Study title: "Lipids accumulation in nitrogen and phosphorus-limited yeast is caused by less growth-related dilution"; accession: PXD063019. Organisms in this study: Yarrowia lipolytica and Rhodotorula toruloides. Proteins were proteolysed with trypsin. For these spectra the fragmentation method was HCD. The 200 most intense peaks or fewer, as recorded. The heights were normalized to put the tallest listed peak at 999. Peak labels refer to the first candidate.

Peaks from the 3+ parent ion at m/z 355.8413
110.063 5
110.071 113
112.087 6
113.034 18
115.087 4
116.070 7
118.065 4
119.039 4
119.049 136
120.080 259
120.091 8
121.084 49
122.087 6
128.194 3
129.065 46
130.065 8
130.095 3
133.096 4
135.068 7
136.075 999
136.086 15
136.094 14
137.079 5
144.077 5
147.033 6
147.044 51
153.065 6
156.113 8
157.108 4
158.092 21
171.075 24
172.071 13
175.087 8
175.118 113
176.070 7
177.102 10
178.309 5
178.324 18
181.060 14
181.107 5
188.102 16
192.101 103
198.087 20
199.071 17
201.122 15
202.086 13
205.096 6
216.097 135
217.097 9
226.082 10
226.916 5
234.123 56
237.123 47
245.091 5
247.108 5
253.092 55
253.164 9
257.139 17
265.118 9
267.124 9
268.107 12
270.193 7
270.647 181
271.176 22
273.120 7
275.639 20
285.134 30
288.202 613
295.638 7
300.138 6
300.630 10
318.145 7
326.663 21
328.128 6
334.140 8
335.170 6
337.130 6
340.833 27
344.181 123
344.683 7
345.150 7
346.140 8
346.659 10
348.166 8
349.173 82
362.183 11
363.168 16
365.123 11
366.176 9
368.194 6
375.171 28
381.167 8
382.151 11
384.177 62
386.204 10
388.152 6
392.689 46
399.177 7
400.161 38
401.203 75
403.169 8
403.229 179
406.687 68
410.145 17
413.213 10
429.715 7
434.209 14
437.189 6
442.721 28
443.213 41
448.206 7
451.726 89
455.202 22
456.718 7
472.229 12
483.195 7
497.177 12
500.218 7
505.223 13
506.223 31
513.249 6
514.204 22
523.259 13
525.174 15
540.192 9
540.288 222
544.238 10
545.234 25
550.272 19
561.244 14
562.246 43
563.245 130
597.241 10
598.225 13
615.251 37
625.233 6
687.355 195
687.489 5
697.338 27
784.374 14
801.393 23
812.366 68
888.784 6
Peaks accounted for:
ion	m/z
y(1) +R	175.118
y(2) +I	288.202
y(3) +D	403.229
y(4) +H	540.288
y(4)++	270.647
y(5) +F	687.355
y(5)++	344.181
y(6) +N	801.393
y(6)++	401.203
y(7)++ +T	451.726
b(2) +YT	265.118
y(1)-H2O	157.108
y(1)-NH3	158.092
y(2)-H2O	270.193
y(2)-NH3	271.176
y(2)-NH3++	136.094
y(3)-NH3	386.204
y(4)-NH3	523.259
y(6)-NH3	784.374
y(6)-NH3++	392.689
y(7)-H2O++	442.721
y(7)-NH3++	443.213
b(2)-H2O	247.108
a(2)	237.123
internal-TN-CO	188.102
internal-TN-H2O	198.087
internal-TN	216.097
internal-HD	253.092
internal-FH-CO	257.139
internal-FH	285.134
internal-TNF	363.168
internal-HDI	366.176
internal-NFH	399.177
internal-FHD	400.161
internal-NFHD	514.204
imm H	110.071
imm R-NH3	112.087
imm F	120.080
imm Y	136.075
imm F isotope	121.084
imm F 2nd isotope	122.087
imm Y isotope	137.079
y(5)++ isotope	344.683
Top hit: YTNFHDIR
How sure: near certain, 99%
Modifications: none
Molecular formula: C48H68N14O14
Monoisotopic mass: 1064.5039 Da
Share of listed intensity explained: 68%
Bonds covered: 7 of 7
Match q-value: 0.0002
Observed mass: 1064.502 Da